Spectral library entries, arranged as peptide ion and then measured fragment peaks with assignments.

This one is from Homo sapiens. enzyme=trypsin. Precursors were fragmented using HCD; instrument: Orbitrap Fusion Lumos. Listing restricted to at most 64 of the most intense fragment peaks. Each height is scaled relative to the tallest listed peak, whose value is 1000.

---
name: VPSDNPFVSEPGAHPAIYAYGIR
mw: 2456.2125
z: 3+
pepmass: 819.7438
msms:
  110.07: 76  # H immonium
  120.08: 113  # F immonium
  129.10: 61
  136.08: 123  # Y immonium
  143.12: 57
  155.08: 78  # internal PG
  169.10: 60  # internal PA
  169.13: 93  # a2
  171.08: 120
  175.12: 149  # y1
  178.23: 65
  183.15: 46
  185.09: 69  # internal PS
  197.13: 75  # b2
  217.13: 74  # internal PF-CO
  226.12: 77  # internal PGA
  245.13: 112  # internal PF
  268.13: 53
  282.11: 44  # internal PSD-H2O
  285.15: 50
  300.12: 128  # internal PSD
  335.18: 104
  344.20: 61  # internal PFV
  353.22: 48
  363.18: 113  # internal PGAH
  369.14: 47
  386.17: 77
  397.13: 63
  399.19: 48  # b4
  414.16: 170  # internal PSDN
  425.21: 45
  438.23: 47
  442.24: 59
  494.19: 46
  512.28: 52  # y9(2+)
  513.23: 79  # b5
  571.81: 55
  579.33: 56  # y5
  580.82: 48  # y10(2+)
  693.37: 361  # y13(2+)
  738.87: 89
  742.39: 134  # y6
  757.35: 66  # b7
  789.40: 111
  801.41: 122  # y15(2+)
  840.40: 89
  850.94: 83  # y16(2+)
  855.48: 89  # y7
  874.45: 194
  897.42: 107
  909.40: 59
  909.97: 179
  924.48: 70  # y17(2+)
  926.51: 96  # y8
  968.46: 81
  973.00: 117  # y18(2+)
  973.51: 157  # y18(2+) iso1
  995.02: 101
  1023.56: 1000  # y9
  1079.47: 59
  1138.57: 85
  1160.62: 105  # y10
  1385.73: 290  # y13
  1601.81: 76  # y15
Assignment confidence: very high

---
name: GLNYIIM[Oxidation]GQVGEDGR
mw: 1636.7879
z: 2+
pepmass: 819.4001
msms:
  120.08: 319
  127.09: 112
  129.10: 210
  136.08: 313  # Y immonium
  143.08: 183
  143.12: 284  # a2
  147.11: 105
  155.08: 208
  169.13: 203
  171.08: 770
  171.11: 192  # b2
  175.12: 459  # y1
  178.23: 403
  183.11: 177
  187.07: 108
  197.13: 172
  201.12: 217
  211.11: 196
  226.12: 164
  228.13: 112
  229.12: 142
  232.14: 834  # y2
  242.11: 156
  242.15: 185
  250.12: 207
  268.13: 189  # b3-NH3
  272.12: 137
  272.17: 132
  278.11: 143
  285.16: 650  # b3
  300.12: 311
  311.17: 132
  326.17: 232
  339.17: 248
  347.17: 261  # y3
  357.18: 109
  391.20: 124  # internal LNY
  397.17: 184
  412.18: 105
  420.22: 303  # a4
  448.22: 349  # b4
  516.28: 180
  533.23: 331  # y5
  561.30: 122  # b5
  570.30: 106
  599.26: 109
  632.30: 156  # y6
  696.87: 201
  817.38: 522  # y8
  844.43: 1000
  900.42: 434  # y9-CH4SO
  904.47: 100
  910.48: 119
  942.44: 506
  957.52: 251
  964.41: 348  # y9
  1009.41: 100
  1013.50: 672  # y10-CH4SO
  1077.50: 500  # y10
  1086.56: 238
  1126.59: 260  # y11-CH4SO
  1190.58: 204  # y11
  1241.56: 369
  1282.68: 697
Assignment confidence: very high

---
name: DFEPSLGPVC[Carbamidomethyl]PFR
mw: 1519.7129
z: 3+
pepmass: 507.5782
msms:
  120.08: 182  # F immonium
  129.10: 81
  133.04: 129  # C(cam) immonium
  136.08: 143
  147.11: 50
  155.08: 109  # internal GP
  157.10: 94  # internal PS-CO
  159.09: 82
  167.08: 137  # internal PS-H2O
  169.13: 169  # internal PV-CO
  173.13: 84  # internal SL-CO
  175.09: 72
  175.12: 272  # y1
  178.23: 135
  185.09: 148  # internal PS
  187.09: 196
  197.13: 89  # internal PV
  199.18: 166
  201.12: 55  # internal SL
  209.09: 53
  217.10: 53
  223.16: 93
  227.18: 64
  230.09: 236
  235.11: 1000  # a2
  240.13: 123
  251.15: 82
  254.15: 57  # internal GPV
  258.16: 54
  263.10: 320  # b2
  280.16: 95
  296.12: 67
  322.19: 77  # y2
  329.16: 137
  333.19: 60
  355.20: 84  # internal PSLG
  357.16: 62  # internal PVC[Carbamidomethyl]
  360.20: 134
  388.20: 169  # y6(2+)
  392.14: 148  # b3
  402.21: 93  # y3-NH3
  419.24: 727  # y3
  470.22: 53
  475.23: 98
  498.81: 55
  551.32: 56  # internal PSLGPV
  562.24: 94  # y4-NH3
  579.27: 918  # y4
  581.27: 84
  588.31: 196
  601.39: 67
  650.36: 66
  678.34: 361  # y5
  687.38: 372
  746.34: 118  # b7
  765.39: 158
  775.39: 487  # y6
  786.45: 184
  790.39: 377
  832.41: 446  # y7
  878.47: 131
  903.48: 72
  945.50: 117  # y8
  1032.53: 171  # y9
Assignment confidence: very high